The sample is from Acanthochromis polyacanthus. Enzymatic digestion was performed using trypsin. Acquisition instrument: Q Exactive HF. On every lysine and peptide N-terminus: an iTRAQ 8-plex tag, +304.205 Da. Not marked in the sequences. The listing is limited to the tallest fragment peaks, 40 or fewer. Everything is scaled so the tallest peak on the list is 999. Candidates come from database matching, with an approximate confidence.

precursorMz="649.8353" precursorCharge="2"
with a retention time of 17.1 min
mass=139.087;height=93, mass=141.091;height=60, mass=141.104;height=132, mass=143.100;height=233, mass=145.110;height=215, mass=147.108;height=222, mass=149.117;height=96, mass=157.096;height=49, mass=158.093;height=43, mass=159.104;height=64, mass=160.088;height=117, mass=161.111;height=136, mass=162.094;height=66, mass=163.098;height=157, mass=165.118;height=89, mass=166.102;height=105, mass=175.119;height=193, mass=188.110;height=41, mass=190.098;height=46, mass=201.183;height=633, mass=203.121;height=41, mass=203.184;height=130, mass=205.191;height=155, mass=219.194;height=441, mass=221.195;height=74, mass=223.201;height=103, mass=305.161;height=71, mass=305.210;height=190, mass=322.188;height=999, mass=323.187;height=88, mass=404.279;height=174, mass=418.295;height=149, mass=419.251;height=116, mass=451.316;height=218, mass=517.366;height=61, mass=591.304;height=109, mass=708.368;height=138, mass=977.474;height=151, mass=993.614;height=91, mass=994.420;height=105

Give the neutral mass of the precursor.
1297.656 Da = 2 × (m/z − 1.00728).

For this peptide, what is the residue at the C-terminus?
R = arginine.

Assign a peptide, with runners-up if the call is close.
NGDGTIDFR
Confidence: 99%

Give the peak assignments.
158.09,y1-NH3+
175.12,y1+
305.16,y2-NH3+
322.19,y2+
419.25,b1+
591.30,b3+
708.37,y6+

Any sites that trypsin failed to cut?
Missed cleavages: none.

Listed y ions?
y1, y2 and y6.

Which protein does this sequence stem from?
Lysophosphatidylcholine acyltransferase 2 (A0A3Q1GRQ7), residues 387 to 395 (shared; other genes: 9).

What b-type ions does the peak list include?
b1 and b3.